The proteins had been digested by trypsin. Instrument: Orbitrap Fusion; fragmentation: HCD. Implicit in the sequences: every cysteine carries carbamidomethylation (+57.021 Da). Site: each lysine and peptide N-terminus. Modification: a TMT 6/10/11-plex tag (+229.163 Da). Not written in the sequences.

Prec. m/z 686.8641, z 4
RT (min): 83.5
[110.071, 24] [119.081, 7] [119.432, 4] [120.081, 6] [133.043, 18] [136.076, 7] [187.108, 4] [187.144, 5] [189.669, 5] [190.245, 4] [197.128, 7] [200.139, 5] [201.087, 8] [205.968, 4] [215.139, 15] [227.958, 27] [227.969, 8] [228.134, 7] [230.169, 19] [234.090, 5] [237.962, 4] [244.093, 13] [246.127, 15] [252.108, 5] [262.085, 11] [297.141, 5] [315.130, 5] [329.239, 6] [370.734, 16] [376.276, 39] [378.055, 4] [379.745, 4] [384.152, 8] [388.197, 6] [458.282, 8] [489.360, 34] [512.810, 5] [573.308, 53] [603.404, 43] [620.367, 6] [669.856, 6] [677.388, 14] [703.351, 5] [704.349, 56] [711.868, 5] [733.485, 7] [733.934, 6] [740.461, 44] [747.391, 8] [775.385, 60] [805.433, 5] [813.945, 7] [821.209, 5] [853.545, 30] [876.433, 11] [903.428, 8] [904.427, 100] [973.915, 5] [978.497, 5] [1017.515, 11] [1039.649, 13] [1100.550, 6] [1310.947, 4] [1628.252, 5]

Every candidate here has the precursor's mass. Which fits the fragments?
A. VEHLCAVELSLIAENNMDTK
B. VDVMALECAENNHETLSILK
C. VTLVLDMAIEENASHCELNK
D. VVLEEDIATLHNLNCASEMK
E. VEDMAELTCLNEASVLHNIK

Which one? E, VEDMAELTCLNEASVLHNIK.

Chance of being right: 99%
Fragment annotation:
904.427: b6
775.385: b5
704.349: b4
573.308: b3
740.461: y4
603.404: y3
376.276: y1
489.360: y2
853.545: y5
110.071: imm(H)
230.169: whole tag
133.043: imm(C(cam))
370.734: y4++
215.139: internal-LT
677.388: y10++
1039.649: y7
244.093: internal-NE
262.085: internal-TC
876.433: a6
1017.515: b7
201.087: internal-AE
747.391: a5
458.282: b2
228.134: internal-LN
813.945: y12++
197.128: internal-LT-H2O
733.934: y11++
1100.550: b8-H2O
329.239: b1
620.367: y9++
315.130: internal-NEA
187.144: internal-LT-CO
805.433: y12-NH3++
200.139: internal-LN-CO
234.090: internal-TC-CO
252.108: internal-HN
187.108: internal-SV